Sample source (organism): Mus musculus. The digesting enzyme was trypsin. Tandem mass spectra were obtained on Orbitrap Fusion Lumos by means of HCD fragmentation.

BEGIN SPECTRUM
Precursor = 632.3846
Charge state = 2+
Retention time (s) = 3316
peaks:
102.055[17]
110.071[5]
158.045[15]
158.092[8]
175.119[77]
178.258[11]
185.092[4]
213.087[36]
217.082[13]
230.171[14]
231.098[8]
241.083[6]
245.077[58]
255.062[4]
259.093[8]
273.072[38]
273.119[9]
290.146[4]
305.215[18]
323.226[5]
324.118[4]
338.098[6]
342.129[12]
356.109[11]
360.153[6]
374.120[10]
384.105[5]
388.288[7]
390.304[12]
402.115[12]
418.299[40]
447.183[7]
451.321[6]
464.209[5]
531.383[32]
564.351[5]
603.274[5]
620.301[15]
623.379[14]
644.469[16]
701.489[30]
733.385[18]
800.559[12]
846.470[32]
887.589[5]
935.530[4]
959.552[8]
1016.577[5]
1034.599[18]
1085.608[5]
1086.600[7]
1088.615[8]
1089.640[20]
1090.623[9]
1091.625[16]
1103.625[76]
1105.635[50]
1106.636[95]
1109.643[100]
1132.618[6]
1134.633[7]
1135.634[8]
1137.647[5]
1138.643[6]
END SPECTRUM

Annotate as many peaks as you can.
175.119 y1 +R, 290.146 y2 +D, 464.209 y4 +SS, 620.301 y6 +GV, 733.385 y7 +I, 846.470 y8 +I, 418.299 b1 +(+304.21)-L, 531.383 b2 +I, 644.469 b3 +I, 701.489 b4 +G, 800.559 b5 +V, 887.589 b6 +S, 1089.640 b8 +SD, 158.092 y1-17, 273.119 y2-17, 360.153 y3-17, 447.183 y4-17, 603.274 y6-17, 390.304 a1, 623.379 precursor-18^2, 305.215 whole tag

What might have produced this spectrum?
(+304.21)-LIIGVSSDR
Estimated probability: 99%

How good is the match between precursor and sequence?
Referenced to the computed m/z of 632.3832, the error is +2.2 ppm.

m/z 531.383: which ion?
The ion observed at m/z 531.383 is b2. It represents the first 2 residues (LI), charge 1+.

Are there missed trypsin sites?
None.

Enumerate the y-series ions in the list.
y1, y2, y4, y6, y7 and y8.